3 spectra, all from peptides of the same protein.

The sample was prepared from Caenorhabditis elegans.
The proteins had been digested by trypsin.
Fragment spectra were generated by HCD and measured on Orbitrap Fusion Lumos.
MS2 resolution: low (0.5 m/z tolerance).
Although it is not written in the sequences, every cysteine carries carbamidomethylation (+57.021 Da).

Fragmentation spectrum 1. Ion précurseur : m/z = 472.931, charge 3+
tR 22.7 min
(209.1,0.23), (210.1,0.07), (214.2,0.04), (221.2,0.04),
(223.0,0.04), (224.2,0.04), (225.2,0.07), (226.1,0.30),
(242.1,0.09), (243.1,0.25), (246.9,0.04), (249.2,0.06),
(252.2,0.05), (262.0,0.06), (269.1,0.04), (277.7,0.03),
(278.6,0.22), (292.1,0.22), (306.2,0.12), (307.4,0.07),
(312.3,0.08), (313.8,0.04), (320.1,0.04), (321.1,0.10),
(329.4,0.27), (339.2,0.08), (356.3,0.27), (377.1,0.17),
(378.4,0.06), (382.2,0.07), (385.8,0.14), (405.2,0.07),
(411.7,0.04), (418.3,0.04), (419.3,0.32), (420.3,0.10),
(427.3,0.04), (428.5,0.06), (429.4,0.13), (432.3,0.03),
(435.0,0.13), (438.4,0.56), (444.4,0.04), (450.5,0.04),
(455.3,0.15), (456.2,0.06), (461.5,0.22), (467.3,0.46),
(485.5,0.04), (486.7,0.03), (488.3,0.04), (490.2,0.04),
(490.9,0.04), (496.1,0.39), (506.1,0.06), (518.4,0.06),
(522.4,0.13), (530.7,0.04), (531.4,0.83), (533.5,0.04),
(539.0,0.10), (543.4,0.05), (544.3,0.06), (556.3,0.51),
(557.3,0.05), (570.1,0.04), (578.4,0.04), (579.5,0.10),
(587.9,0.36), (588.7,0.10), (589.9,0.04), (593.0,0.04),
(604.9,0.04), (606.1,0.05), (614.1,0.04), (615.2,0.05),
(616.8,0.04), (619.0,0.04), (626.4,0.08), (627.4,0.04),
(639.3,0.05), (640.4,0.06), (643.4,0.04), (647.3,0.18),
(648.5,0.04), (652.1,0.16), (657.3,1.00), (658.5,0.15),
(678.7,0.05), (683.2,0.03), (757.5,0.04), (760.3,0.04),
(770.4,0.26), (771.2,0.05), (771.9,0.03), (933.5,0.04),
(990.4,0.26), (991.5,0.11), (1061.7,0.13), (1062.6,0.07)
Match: NKIAGYITHLMR
Est. probability: 99%
Peak identities:
ion	m/z
b2-17	226.1
b2	243.1
y4^2+	278.6
y2	306.2
y5^2+	329.4
b3-17	339.2
b3	356.3
y6^2+	385.8
y3	419.3
y3 M+1	420.3
b4	427.3
y11^3+	435.0
y8^2+	496.1
y9-18^2+	522.4
y9^2+	531.4
y4	556.3
y4 M+1	557.3
y10^2+	587.9
y5-18	639.3
b6	647.3
y11^2+	652.1
y5	657.3
y5 M+1	658.5
y6	770.4
y7	933.5
y8	990.4
y8 M+1	991.5
y9	1061.7
y9 M+1	1062.6

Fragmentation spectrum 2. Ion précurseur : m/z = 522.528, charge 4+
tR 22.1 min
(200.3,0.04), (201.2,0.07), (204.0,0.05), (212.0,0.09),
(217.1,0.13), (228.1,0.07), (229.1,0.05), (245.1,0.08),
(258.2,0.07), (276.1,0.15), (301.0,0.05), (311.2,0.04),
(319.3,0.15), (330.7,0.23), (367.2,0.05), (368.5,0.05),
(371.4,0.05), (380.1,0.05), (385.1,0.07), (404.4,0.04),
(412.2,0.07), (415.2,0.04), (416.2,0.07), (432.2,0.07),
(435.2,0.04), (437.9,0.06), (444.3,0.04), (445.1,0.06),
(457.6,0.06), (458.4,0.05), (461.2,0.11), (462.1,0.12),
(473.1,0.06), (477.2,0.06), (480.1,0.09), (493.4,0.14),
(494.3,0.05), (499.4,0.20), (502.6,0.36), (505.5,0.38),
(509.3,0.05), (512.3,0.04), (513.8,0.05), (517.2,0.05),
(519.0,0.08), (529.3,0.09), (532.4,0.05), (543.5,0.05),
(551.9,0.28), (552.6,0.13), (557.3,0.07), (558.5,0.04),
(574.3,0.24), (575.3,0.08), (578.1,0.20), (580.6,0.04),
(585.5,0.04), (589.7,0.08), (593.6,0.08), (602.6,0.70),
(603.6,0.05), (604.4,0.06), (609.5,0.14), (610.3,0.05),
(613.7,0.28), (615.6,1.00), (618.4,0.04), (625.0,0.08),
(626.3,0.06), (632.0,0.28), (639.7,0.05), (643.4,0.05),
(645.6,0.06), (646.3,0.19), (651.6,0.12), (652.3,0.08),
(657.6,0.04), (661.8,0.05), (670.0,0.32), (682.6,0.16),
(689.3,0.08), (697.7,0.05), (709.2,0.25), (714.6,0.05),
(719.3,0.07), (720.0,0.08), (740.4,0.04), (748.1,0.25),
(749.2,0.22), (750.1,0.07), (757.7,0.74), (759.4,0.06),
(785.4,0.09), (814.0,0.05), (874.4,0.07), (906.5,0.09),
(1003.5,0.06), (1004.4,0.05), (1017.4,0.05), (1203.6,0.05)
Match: AAGFNLPNVTVEDQGKNKGK
Est. probability: 99%
Peak identities:
ion	m/z
y2	204.0
a4	319.3
b5	461.2
b10^2+	493.4
y9^2+	502.6
y14^3+	505.5
y10^2+	551.9
y5 or b6	574.3
y11^2+	602.6
y12^2+	652.3
y13^2+	709.2
b14-18^2+	720.0
y14^2+ or b15^2+	757.7
y7	759.4
b8	785.4
y15^2+	814.0
y8	874.4
y9	1003.5
y9 M+1	1004.4
y11	1203.6

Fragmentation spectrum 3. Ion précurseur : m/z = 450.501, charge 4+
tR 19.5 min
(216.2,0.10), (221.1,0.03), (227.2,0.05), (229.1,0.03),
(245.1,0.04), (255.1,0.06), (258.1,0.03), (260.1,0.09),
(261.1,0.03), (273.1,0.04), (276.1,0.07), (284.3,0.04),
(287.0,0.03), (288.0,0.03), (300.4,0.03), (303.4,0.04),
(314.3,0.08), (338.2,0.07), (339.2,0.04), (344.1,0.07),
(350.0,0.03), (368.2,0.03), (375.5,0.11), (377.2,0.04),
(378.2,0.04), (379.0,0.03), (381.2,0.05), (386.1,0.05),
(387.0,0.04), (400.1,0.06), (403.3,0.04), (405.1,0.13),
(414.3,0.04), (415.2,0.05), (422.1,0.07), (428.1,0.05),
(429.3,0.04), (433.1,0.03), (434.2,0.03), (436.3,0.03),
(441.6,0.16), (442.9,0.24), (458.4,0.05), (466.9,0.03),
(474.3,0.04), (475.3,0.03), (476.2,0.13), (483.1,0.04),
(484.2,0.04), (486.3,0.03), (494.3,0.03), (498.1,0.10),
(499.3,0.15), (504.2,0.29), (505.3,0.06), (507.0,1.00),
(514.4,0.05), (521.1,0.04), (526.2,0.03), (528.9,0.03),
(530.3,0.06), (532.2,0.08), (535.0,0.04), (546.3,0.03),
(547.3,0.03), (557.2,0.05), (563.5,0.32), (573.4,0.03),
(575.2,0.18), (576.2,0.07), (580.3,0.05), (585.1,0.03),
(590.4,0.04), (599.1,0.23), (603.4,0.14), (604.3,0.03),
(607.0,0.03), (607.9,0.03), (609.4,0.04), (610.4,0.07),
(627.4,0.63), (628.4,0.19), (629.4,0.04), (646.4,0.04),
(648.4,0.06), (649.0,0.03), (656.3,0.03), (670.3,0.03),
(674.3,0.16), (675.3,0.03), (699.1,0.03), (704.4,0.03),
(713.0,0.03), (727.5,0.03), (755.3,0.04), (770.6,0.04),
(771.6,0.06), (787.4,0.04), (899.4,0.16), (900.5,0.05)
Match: VCDEVAIIGSKPLRNK
Est. probability: 99%
Peak identities:
ion	m/z
b2	260.1
a4	476.2
b4	504.2
b4 M+1	505.3
y9^2+	507.0
y4	530.3
y10^2+	563.5
a5	575.2
y11^2+	599.1
b5	603.4
b5 M+1	604.3
y5	627.4
y5 M+1	628.4
b6	674.3
b6 M+1	675.3
b7	787.4
y8	899.4

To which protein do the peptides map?
Small ribosomal subunit protein eS17 (rps-17, O01692).

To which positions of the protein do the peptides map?
VCDEVAIIGSKPLRNK (34-49), NKIAGYITHLMR (48-59), AAGFNLPNVTVEDQGKNKGK (111-130).

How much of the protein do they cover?
The covered part amounts to 46 of 130 residues (35%).